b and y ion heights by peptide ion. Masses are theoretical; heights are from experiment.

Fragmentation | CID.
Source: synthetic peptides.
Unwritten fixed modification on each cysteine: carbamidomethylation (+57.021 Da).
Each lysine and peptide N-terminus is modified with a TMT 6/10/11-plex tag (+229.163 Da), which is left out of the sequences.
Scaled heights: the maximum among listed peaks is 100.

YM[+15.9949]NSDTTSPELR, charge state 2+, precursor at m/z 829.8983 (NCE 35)
[288.203,22] = y2+
[393.234,9] = b1+
[402.217,7] = y7++
[417.246,1] = y3+
[459.730,1] = y8++
[503.246,2] = y9++
[514.298,10] = y4+
[540.269,2] = b2+
[560.267,2] = y10++
[601.330,11] = y5+
[633.785,3] = y11++
[654.312,7] = b3+
[702.378,8] = y6+
[741.344,8] = b4+
[803.426,100] = y7+
[856.371,43] = b5+
[918.453,4] = y8+
[957.419,6] = b6+
[1005.485,5] = y9+
[1058.466,6] = b7+
[1119.528,6] = y10+
[1145.498,13] = b8+
[1242.551,1] = b9+
[1266.563,7] = y11+
[1371.594,20] = b10+
[1484.678,7] = b11+

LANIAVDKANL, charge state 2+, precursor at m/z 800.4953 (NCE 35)
[343.254,16] = b1+
[414.291,15] = b2+
[528.334,35] = b3+
[629.372,3] = y10++
[641.418,33] = b4+
[642.408,40] = b8++
[674.440,78] = y4+
[677.927,48] = b9++
[712.456,35] = b5+
[734.948,100] = b10++
[789.467,16] = y5+
[811.524,13] = b6+
[888.535,21] = y6+
[926.551,74] = b7+
[959.572,44] = y7+
[1072.656,11] = y8+
[1186.699,20] = y9+
[1257.736,27] = y10+

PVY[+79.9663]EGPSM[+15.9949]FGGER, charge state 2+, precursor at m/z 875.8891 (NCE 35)
[304.162,5] = y2+
[327.223,2] = b1+
[356.658,1] = y6++
[361.183,10] = y3+
[400.174,5] = y7++
[418.204,15] = y4+
[426.291,22] = b2+
[477.211,6] = y9++
[541.732,1] = y10++
[565.273,31] = y5+
[669.321,22] = b3+
[712.308,9] = y6+
[798.364,100] = b4+
[799.340,37] = y7+
[855.385,53] = b5+
[896.393,27] = y8+
[952.438,5] = b6+
[953.415,52] = y9+
[1039.470,4] = b7+
[1082.457,13] = y10+
[1186.505,9] = b8+
[1325.487,13] = y11+
[1333.574,17] = b9+
[1390.595,5] = b10+
[1424.555,3] = y12+
[1447.617,2] = b11+
[1576.659,22] = b12+

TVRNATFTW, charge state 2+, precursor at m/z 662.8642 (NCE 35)
[205.097,6] = y1+
[306.145,23] = y2+
[331.218,6] = b1+
[350.719,11] = b4++
[386.237,6] = b5++
[430.286,6] = b2+
[436.761,15] = b6++
[453.213,2] = y3+
[510.295,42] = b7++
[560.819,100] = b8++
[586.387,6] = b3+
[700.430,3] = b4+
[771.467,6] = b5+
[872.515,14] = b6+
[895.442,9] = y7+
[994.510,14] = y8+
[1019.584,34] = b7+
[1120.631,18] = b8+